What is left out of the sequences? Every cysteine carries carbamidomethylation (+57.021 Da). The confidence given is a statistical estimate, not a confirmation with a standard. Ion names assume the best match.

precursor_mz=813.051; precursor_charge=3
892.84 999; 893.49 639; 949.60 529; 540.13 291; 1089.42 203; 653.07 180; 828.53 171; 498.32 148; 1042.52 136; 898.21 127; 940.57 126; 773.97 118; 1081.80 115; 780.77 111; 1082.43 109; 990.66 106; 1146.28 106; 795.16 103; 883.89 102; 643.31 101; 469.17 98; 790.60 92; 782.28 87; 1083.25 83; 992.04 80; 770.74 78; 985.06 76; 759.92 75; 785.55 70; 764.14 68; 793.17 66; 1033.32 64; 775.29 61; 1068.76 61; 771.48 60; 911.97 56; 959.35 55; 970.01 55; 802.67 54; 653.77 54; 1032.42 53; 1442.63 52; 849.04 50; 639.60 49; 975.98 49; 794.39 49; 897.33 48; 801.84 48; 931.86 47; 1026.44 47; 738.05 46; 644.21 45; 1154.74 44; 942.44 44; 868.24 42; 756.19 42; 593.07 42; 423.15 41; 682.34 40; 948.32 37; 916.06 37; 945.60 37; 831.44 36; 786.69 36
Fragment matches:
423.15	y3+
498.32	y8++
828.53	y14++
892.84	y15++
949.60	y16++
985.06	y17++
1042.52	y18++
469.17	b4+
540.13	b5+
653.07	b6+
782.28	b7+
897.33	b8+
1442.63	b13+
1089.42	b19++
1146.28	b20++
883.89	y15-H2O++
940.57	y16-H2O++
Proposed peptides:
* (-17.03)-QLEDAIEDCTNAVKLDDTYIK [99%]
Mods: cyclisation to pyroglutamate on the N-terminus
Theoretical neutral mass: 2436.1366 Da
Source protein: DnaJ homolog subfamily C member 7 (Dnajc7, Q9QYI3)
Protein positions: 309-329
Organism: Mus musculus
Measured neutral mass: 2436.131 Da
Residues whose order the peaks leave open: Q1-E3, C9-V13, K14-T18

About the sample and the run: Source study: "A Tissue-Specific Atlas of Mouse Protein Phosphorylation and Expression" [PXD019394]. Source organism: Mus musculus. Sample conditions: run type: fraction series; material: testis; extract: phosphopeptides, SCX-IMAC enrichment; fraction: 9. Protease: trypsin. Peptides were fragmented with CID and the spectra were recorded on LTQ Orbitrap. Fragment tolerance: 0.5 m/z.